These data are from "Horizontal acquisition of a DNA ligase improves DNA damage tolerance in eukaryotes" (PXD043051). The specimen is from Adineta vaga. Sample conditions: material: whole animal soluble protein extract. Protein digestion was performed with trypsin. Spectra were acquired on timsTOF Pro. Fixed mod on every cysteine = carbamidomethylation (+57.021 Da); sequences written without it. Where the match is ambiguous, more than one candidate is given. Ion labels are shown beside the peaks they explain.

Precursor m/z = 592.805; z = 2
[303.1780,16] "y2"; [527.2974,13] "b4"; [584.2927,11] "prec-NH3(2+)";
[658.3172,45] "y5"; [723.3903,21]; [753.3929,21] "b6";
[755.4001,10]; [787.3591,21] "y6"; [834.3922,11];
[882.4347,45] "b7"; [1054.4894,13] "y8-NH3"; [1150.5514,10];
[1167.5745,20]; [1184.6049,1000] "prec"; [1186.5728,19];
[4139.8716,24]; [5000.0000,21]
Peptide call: LQREPEEQR
Estimated probability: 90%
Calculated monoisotopic mass: 1183.5945 Da | Matched intensity: 90% | Cleavages seen: 4 of 8 | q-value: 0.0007